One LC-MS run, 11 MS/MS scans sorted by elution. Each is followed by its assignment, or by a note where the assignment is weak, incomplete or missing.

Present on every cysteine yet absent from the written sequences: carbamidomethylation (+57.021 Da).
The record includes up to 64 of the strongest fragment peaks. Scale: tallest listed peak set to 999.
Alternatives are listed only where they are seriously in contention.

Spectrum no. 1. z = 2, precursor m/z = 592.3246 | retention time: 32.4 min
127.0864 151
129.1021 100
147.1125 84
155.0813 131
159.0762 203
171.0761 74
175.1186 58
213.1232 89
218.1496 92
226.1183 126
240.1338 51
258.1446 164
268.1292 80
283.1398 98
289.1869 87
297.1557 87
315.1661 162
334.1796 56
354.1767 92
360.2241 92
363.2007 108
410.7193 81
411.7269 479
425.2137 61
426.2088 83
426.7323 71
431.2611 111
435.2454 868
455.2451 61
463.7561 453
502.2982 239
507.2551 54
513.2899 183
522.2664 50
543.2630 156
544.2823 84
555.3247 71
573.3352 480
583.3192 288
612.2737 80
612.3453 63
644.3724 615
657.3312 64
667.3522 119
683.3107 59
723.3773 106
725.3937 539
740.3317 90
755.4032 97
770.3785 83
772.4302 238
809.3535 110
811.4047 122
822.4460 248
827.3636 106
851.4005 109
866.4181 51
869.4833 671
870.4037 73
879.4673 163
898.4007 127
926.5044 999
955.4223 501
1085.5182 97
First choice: TGVGPQAAAAAAAK (almost certain)
PTMs: none; Precursor error: -0.9 ppm
Peak labels: int. GP-CO = 127.0864, y1-H2O = 129.1021, y1 = 147.1125, int. GP = 155.0813, b2 = 159.0762, y2 = 218.1496, int. PQ = 226.1183, b3-H2O = 240.1338, b3 = 258.1446, int. GPQ = 283.1398, y3 = 289.1869, b4-H2O = 297.1557, b4 = 315.1661, int. GPQA = 354.1767, y4 = 360.2241, y10-NH3²⁺ = 426.7323, y5 = 431.2611, y10²⁺ = 435.2454, y11-NH3²⁺ = 455.2451, y11²⁺ = 463.7561, y6 = 502.2982, y12²⁺ = 513.2899, b6-H2O = 522.2664, y7 = 573.3352, precursor-H2O²⁺ = 583.3192, y8 = 644.3724, y9-NH3 = 755.4032, y9 = 772.4302, y10 = 869.4833, y11 = 926.5044

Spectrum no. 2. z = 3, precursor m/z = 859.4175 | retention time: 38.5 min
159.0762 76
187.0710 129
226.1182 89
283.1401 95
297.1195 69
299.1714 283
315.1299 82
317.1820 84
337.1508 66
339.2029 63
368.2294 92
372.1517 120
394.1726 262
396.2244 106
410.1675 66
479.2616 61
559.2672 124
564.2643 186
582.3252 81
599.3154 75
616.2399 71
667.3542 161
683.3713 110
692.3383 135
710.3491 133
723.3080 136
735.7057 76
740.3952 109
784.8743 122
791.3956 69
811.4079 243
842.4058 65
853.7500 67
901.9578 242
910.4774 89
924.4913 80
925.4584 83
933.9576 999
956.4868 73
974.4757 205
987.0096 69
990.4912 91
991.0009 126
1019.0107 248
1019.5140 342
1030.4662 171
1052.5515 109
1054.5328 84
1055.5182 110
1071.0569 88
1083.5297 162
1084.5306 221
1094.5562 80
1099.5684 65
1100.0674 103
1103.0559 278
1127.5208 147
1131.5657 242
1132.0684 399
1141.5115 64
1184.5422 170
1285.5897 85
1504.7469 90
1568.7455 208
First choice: GEQGPAGLP[Oxidation]GKP[Oxidation]GLTGPP[Oxidation]GNM[Oxidation]GPQGP[Oxidation]K (more likely than not)
Peak labels: a2 = 159.0762, b2 = 187.0710, int. PQ = 226.1182, int. QGP = 283.1401, b3-H2O = 297.1195, y3-H2O = 299.1714, b3 = 315.1299, y3 = 317.1820, int. PAGL = 339.2029, b4 = 372.1517, y11²⁺ = 564.2643, int. P[Oxidation]GKP[Oxidation]GL = 582.3252, y6 = 599.3154, b8-H2O = 692.3383, b8 = 710.3491, y16²⁺ = 784.8743, precursor-NH3³⁺ = 853.7500, y19-CH4SO²⁺ = 901.9578, y19²⁺ = 933.9576, y21-CH4SO²⁺ = 987.0096, y20²⁺ = 990.4912, y20²⁺+i = 991.0009, y21²⁺ = 1019.0107, y21²⁺+i = 1019.5140, y10 = 1030.4662, y22²⁺ = 1054.5328, y23-CH4SO²⁺ = 1071.0569, y24-CH4SO²⁺ = 1099.5684, y24-CH4SO²⁺+i = 1100.0674, y23²⁺ = 1103.0559, y11 = 1127.5208, y24²⁺ = 1131.5657, y24²⁺+i = 1132.0684, y12 = 1184.5422, y13 = 1285.5897, y16-CH4SO = 1504.7469, y16 = 1568.7455

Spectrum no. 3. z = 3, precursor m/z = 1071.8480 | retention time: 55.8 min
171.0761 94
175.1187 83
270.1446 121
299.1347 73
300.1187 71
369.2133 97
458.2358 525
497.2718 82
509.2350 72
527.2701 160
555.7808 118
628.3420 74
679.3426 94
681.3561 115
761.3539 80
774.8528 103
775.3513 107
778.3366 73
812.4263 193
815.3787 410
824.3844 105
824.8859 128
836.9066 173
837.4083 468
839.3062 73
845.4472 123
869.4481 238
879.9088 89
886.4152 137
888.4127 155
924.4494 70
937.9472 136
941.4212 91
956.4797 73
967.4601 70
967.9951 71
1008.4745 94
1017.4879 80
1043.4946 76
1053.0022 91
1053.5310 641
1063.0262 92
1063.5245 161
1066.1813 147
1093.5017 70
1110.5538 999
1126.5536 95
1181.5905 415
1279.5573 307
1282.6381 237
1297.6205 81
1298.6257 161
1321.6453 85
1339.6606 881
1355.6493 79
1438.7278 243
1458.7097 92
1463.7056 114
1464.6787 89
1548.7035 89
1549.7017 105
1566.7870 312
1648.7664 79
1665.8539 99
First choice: GPSGPP[Oxidation]GP[Oxidation]DGNKGEP[Oxidation]GVVGAVGTAGPSGPSGLPGER (about even) or GPSGP[Oxidation]P[Oxidation]GPDGNKGEP[Oxidation]GVVGAVGTAGPSGPSGLPGER (less likely) or GP[Oxidation]SGPP[Oxidation]GPDGNKGEP[Oxidation]GVVGAVGTAGPSGPSGLPGER (less likely)
These differ only in where the modification sits.
Peak labels under the best match: int. P[Oxidation]G = 171.0761, y1 = 175.1187, int. P[Oxidation]GV = 270.1446, b4 = 299.1347, int. GEP[Oxidation] = 300.1187, int. P[Oxidation]GVV = 369.2133, y4 = 458.2358, int. P[Oxidation]GVVGA = 497.2718, b6 = 509.2350, y11²⁺ = 527.2701, y12²⁺ = 555.7808, y6 = 628.3420, b17²⁺ = 774.8528, b17²⁺+i = 775.3513, y8 = 812.4263, b18-H2O²⁺ = 815.3787, b18²⁺ = 824.3844, b18²⁺+i = 824.8859, y9 = 869.4481, b20²⁺ = 888.4127, b21²⁺ = 937.9472, y10 = 956.4797, y22²⁺ = 967.9951, b23-NH3²⁺ = 1008.4745, b24-H2O²⁺ = 1043.4946, y11 = 1053.5310, precursor-NH3³⁺ = 1066.1813, y12 = 1110.5538, y13 = 1181.5905, b14 = 1279.5573, y14 = 1282.6381, y15-H2O = 1321.6453, y15 = 1339.6606, y16 = 1438.7278, b17 = 1548.7035, b17+i = 1549.7017, y18 = 1566.7870, y19 = 1665.8539

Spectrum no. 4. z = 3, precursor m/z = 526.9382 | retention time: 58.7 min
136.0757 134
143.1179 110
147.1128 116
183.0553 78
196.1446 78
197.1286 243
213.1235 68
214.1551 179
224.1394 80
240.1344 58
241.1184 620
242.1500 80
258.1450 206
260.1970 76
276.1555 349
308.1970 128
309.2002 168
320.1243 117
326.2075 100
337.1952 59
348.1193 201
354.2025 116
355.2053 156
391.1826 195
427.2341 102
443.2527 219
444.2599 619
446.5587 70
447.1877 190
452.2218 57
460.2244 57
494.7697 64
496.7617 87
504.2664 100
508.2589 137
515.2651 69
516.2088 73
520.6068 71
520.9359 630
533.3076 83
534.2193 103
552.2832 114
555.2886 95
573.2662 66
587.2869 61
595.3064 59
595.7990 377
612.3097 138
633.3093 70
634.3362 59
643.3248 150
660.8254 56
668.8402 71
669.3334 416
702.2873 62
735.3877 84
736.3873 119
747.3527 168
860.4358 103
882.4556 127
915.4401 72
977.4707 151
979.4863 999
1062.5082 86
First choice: QLFSDKLNEIN[Deamidated]EK (almost certain)
PTMs: deamidation on N11; Precursor error: -0.6 ppm
Peak labels: y1 = 147.1128, a2 = 214.1551, b2-H2O = 224.1394, b2 = 242.1500, y2-H2O = 258.1450, y2 = 276.1555, y3 = 391.1826, y11³⁺ = 446.5587, y8²⁺ = 494.7697, y4 = 504.2664, precursor-H2O³⁺ = 520.9359, y9²⁺ = 552.2832, b5-H2O = 573.2662, y10-NH3²⁺ = 587.2869, y10²⁺ = 595.7990, y5 = 633.3093, b11-H2O²⁺ = 643.3248, y11-NH3²⁺ = 660.8254, y11²⁺ = 669.3334, y6 = 747.3527, y7 = 860.4358

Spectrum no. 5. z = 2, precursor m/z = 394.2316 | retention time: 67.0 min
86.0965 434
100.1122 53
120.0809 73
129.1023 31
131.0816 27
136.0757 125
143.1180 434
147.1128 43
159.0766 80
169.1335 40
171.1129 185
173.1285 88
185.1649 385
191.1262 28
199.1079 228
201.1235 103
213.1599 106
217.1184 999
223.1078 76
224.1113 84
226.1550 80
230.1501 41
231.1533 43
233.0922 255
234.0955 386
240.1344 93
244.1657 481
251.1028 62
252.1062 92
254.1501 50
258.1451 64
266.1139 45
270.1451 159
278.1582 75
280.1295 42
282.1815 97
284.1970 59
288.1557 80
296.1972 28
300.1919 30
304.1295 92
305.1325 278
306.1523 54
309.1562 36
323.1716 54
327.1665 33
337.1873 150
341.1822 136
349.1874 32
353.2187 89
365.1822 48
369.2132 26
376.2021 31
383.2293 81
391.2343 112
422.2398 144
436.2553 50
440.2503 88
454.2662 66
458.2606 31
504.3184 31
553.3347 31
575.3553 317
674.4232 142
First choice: VASISLPT (highly likely)
PTMs: none; Precursor error: -0.1 ppm
Peak labels: imm L/I = 86.0965, a2 = 143.1180, b2 = 171.1129, y2-H2O = 199.1079, y2 = 217.1184, a3 = 230.1501, b3-H2O = 240.1344, b3 = 258.1451, int. SIS-H2O = 270.1451, int. SIS = 288.1557, b4-H2O = 353.2187, b5-H2O = 440.2503, b5 = 458.2606, b6-H2O = 553.3347

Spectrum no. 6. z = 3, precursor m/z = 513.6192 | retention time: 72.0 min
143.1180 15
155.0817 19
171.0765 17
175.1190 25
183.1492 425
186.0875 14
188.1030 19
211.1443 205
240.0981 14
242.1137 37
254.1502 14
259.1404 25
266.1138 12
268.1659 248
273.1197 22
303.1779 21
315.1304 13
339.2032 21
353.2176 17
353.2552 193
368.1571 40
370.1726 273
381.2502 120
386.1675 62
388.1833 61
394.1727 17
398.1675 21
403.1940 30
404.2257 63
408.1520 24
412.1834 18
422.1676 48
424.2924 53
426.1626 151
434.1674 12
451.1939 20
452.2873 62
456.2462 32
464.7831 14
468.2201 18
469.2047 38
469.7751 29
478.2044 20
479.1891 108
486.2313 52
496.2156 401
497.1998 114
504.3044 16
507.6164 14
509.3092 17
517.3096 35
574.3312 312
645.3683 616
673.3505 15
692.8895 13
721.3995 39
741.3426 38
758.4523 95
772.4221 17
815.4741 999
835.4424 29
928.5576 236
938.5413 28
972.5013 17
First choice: PGSLLVHSFQQLGR (less likely)
Peak labels: b2 = 155.0817, y1 = 175.1190, b3 = 242.1137, precursor-H2O³⁺ = 507.6164, y12²⁺ = 692.8895, y13²⁺ = 721.3995, y7 = 835.4424, y8 = 972.5013

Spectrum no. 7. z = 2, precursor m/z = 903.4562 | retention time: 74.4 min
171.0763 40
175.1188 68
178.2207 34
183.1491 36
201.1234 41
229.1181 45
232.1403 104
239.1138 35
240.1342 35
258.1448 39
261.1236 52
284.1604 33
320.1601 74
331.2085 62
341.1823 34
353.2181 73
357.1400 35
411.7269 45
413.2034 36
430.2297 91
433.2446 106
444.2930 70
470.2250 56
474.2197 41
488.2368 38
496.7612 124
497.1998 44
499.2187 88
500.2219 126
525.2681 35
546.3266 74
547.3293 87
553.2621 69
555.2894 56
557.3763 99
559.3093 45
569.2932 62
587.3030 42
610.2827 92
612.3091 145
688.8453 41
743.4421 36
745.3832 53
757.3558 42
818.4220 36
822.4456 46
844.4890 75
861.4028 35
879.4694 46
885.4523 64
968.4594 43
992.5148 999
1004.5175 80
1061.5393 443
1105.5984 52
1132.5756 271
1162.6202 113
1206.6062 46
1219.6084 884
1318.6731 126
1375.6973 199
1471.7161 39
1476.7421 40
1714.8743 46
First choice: LN[Deamidated]TTGVSAGCTADLLVGR (almost certain)
PTMs: deamidation on N2; Precursor error: -0.6 ppm
Peak labels: y1 = 175.1188, a2 = 201.1234, b2 = 229.1181, y2 = 232.1403, int. TGV-H2O = 240.1342, int. TGV = 258.1448, y3 = 331.2085, b4-H2O = 413.2034, y4 = 444.2930, b5-H2O = 470.2250, b5 = 488.2368, y5 = 557.3763, a6 = 559.3093, b6-H2O = 569.2932, b6 = 587.3030, y7 = 743.4421, y8 = 844.4890, y9 = 1004.5175, y10 = 1061.5393, y11 = 1132.5756, y12 = 1219.6084, y13 = 1318.6731, y14 = 1375.6973, y15 = 1476.7421

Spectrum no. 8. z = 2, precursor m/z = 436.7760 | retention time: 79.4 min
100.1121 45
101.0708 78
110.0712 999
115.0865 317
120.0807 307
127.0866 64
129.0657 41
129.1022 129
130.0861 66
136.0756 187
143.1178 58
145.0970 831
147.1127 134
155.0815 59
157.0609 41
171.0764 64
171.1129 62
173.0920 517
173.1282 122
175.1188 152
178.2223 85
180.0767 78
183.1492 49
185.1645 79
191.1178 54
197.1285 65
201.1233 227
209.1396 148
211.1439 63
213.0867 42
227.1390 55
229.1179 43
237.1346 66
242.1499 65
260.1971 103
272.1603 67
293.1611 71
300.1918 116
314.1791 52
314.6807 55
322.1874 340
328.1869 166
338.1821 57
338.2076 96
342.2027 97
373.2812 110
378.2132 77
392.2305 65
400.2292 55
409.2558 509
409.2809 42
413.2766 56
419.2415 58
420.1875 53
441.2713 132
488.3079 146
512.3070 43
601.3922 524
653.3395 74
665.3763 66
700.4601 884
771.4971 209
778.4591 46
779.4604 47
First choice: TGIQ[Deamidated]VLLK (more likely than not)
Peak labels: y1-H2O = 129.1022, y1-NH3 = 130.0861, y1 = 147.1127, y2 = 260.1971, b3 = 272.1603, y3 = 373.2812, y5 = 601.3922, y7 = 771.4971

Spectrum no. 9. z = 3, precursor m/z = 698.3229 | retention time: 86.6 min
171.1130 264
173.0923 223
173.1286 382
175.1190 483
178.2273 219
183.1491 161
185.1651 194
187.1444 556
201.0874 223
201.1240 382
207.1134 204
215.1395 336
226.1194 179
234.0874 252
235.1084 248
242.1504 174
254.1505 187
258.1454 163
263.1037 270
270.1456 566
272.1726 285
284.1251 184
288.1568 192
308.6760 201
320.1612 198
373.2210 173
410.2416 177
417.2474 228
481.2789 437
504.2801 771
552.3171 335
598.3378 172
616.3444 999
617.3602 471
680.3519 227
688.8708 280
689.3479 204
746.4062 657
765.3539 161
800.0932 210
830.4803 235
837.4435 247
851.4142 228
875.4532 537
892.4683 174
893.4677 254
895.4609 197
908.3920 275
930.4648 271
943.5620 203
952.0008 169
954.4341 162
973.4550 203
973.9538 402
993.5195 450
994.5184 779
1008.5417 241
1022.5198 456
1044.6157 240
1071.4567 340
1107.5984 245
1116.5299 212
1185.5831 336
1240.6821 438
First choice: FDECDKLYFEELSLER (almost certain)
PTMs: only the fixed ones; Precursor error: +0.5 ppm
Peak labels: y1 = 175.1190, a2 = 235.1084, b2 = 263.1037, y3 = 417.2474, y4 = 504.2801, int. KLYF = 552.3171, y5 = 617.3602, y6 = 746.4062, y13²⁺ = 851.4142, y7 = 875.4532, b7 = 908.3920, y15²⁺ = 973.4550, y15²⁺+i = 973.9538, y8 = 1022.5198, b8 = 1071.4567, y9 = 1185.5831

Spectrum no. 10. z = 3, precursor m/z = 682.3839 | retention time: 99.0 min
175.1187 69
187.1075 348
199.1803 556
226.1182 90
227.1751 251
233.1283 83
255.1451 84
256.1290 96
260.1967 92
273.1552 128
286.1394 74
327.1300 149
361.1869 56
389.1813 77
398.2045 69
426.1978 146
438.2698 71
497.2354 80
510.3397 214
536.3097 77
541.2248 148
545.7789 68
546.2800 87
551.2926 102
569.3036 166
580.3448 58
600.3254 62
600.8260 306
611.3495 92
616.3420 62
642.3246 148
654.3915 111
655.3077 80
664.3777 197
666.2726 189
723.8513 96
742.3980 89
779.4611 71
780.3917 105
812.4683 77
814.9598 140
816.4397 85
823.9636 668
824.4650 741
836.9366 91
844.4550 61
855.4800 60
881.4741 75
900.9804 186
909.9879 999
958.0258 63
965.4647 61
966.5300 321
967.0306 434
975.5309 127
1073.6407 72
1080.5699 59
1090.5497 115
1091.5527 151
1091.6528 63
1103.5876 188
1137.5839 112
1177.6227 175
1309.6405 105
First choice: ILGDPEALRDLLNN[Deamidated]HILK (about even) or ILGDPEALRDLLN[Deamidated]NHILK (less likely)
These differ only in where the modification sits.
Peak labels under the best match: a2 = 199.1803, b2 = 227.1751, y2 = 260.1967, int. LGD = 286.1394, y4 = 510.3397, y14-H2O²⁺ = 814.9598, y14²⁺ = 823.9636, y14²⁺+i = 824.4650, b15²⁺ = 836.9366, y15²⁺ = 881.4741, y16-H2O²⁺ = 900.9804, y16²⁺ = 909.9879, y17-NH3²⁺ = 958.0258, y17²⁺ = 966.5300, y17²⁺+i = 967.0306, b10 = 1080.5699

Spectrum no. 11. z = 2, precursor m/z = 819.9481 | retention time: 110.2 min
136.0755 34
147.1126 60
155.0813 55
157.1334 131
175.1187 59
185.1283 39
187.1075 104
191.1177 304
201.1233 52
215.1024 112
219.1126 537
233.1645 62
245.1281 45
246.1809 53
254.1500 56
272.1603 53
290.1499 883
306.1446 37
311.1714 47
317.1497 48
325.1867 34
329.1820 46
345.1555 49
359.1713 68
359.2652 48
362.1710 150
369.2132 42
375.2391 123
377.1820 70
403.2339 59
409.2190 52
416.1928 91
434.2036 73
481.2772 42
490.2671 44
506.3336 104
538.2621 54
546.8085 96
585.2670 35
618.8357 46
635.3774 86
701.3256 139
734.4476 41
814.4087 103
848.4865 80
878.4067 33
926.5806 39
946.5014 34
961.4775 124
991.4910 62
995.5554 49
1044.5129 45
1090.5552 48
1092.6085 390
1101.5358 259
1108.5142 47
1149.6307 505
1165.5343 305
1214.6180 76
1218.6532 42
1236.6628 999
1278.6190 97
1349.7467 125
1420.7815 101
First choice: AFAISGPFNVQ[Deamidated]FLVK (almost certain)
PTMs: deamidation on Q11; Precursor error: -0.1 ppm
Peak labels: y1 = 147.1126, int. GP = 155.0813, int. AI-CO = 157.1334, int. AI = 185.1283, a2 = 191.1177, int. IS = 201.1233, b2 = 219.1126, int. PF = 245.1281, y2 = 246.1809, int. AIS-H2O = 254.1500, int. AIS = 272.1603, b3 = 290.1499, int. AISG = 329.1820, int. PFN = 359.1713, y3 = 359.2652, a4 = 375.2391, b4 = 403.2339, int. GPFN = 416.1928, b5 = 490.2671, y4 = 506.3336, y9²⁺ = 546.8085, y11²⁺ = 618.8357, y5 = 635.3774, y6 = 734.4476, y7 = 848.4865, y8 = 995.5554, y9 = 1092.6085, y10 = 1149.6307, y11-H2O = 1218.6532, y11 = 1236.6628, y12 = 1349.7467, y13 = 1420.7815

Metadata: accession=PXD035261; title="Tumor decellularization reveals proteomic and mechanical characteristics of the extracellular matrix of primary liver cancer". The sample comes from Homo sapiens. Protease for the digest: trypsin. Instrument: Orbitrap Fusion Lumos, HCD.